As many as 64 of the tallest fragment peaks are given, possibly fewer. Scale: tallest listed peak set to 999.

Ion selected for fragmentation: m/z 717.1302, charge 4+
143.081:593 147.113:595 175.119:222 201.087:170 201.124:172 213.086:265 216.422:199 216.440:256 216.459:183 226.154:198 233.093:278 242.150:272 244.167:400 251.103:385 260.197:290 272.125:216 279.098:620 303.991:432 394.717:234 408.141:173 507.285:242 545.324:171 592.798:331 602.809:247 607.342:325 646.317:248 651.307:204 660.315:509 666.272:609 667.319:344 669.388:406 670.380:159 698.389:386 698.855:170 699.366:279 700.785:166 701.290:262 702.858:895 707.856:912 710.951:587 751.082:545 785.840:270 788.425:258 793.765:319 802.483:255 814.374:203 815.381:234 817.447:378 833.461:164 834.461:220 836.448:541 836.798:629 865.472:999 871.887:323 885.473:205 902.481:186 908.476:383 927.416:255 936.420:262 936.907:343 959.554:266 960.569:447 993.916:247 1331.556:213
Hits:
1. AAESGAQSAPLRLEGVDISPKQDEGVLK | 90%
Mods: none
Theoretical neutral mass: 2864.4880 Da
Mass error: +1.3 ppm
Bond coverage: 14 of 27
Organism: Bos taurus
Order taken from the database: S8-A9, P10-D17, I18-S19, P20-K21, Q22-D23, E24-V26
What each peak is:
- 865.472: y(25)^3
- 147.113: y(1)
- 143.081: b(2)
- 751.082: y(21)^3
- 836.448: y(24)^3
- 698.389: y(19)^3
- 908.476: y(26)^3
- 817.447: y(23)^3
- 607.342: y(11)^2
- 793.765: y(22)^3
- 260.197: y(2)
- 699.366: y(27)^4
- 788.425: y(7)
- 507.285: y(9)^2
- 394.717: y(7)^2
- 272.125: b(3)
- 545.324: y(5)

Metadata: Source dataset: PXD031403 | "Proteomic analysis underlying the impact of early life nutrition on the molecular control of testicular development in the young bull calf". The biological material was derived from Bos taurus. Experimental condition: material: testes parenchyma. Proteolysis: trypsin. Data were collected with HCD fragmentation on Q Exactive.